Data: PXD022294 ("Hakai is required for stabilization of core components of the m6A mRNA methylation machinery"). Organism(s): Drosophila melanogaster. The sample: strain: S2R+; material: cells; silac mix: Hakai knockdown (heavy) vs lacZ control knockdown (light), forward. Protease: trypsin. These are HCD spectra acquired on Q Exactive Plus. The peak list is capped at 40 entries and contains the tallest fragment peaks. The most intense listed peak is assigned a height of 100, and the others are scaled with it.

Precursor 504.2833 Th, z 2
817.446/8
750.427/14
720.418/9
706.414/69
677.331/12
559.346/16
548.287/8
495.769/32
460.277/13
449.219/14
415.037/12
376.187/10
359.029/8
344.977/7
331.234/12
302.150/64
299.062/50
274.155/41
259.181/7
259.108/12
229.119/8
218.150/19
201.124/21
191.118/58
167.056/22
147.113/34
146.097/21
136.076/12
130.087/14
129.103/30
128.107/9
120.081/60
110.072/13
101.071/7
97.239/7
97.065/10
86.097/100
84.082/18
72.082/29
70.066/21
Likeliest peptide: (+26.02)-FQFVELAK [0.90]
Modified residues: an acetaldehyde adduct on the N-terminus
Calculated monoisotopic mass: 1006.5488 Da
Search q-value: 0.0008
Protein's organism: Drosophila melanogaster
Observed mass: 1006.552 Da
Fragment matches: immonium V = 72.082; immonium K-NH3 = 84.082; immonium L/I = 86.097; immonium Q = 101.071; immonium F = 120.081; y1-H2O = 129.103; y1-NH3 = 130.087; a1 = 146.097; y1 = 147.113; y2-NH3 = 201.124; y2 = 218.150; int VE = 229.119; a2 = 274.155; b2 = 302.150; y3 = 331.234; int FVE = 376.187; b3 = 449.219; y4 = 460.277; p-NH3²⁺ = 495.769; b4 = 548.287; y5 = 559.346; b5 = 677.331; y6 = 706.414; y7-NH3 = 817.446